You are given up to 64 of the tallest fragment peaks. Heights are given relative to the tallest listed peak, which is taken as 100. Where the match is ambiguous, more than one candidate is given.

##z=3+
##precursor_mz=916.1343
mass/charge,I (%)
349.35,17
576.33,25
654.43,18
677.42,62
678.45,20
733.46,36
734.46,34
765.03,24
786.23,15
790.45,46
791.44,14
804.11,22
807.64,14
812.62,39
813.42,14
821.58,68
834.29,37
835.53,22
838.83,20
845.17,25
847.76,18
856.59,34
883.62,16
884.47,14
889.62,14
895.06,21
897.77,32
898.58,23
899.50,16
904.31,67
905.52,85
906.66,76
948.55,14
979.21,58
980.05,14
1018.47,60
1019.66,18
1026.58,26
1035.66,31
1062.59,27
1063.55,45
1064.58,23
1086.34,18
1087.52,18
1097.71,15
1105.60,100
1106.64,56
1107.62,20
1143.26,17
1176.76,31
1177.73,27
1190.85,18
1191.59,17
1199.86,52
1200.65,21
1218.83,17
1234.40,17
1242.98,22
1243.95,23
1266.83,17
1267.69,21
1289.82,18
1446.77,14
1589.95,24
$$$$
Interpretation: VDGGGNTDTLKLEGGNLSLDLTNISSR
ID confidence: 0.99
PTMs: none
Chemical formula: C113H192N34O45
Calculated mass: 2745.3781 Da
Bond coverage: 12 of 26
Observed mass: 2745.381 Da
Residues whose order the peaks leave open: V1-D2, G3-K11, L12-E13, G14-N16, S25-R27
Peak identities: y5 576.33 | y6 677.42 | y7 790.45 | y8 905.52 | y9 1018.47 | y10 1105.60 | y11 1218.83 | y14 1446.77 | y16(2+) 845.17 | y25(2+) 1266.83 | b16(2+) 765.03 | b17(2+) 821.58 | b20(2+) 979.21 | b21(2+) 1035.66 | b22(2+) 1086.34 | b23(2+) 1143.26 | b24(2+) 1199.86 | b17-H2O(2+) 812.62 | b21-H2O(2+) 1026.58 | b24-H2O(2+) 1190.85 | y6 iso1 678.45 | y7 iso1 791.44 | y9 iso1 1019.66 | y10 iso1 1106.64

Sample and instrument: Species in the dataset: Bathymodiolus thermophilus and Bathymodiolus azoricus. Conditions of this sample: material: gill tissue. The proteins underwent trypsin digestion. MS2 resolution: low (0.5 m/z tolerance).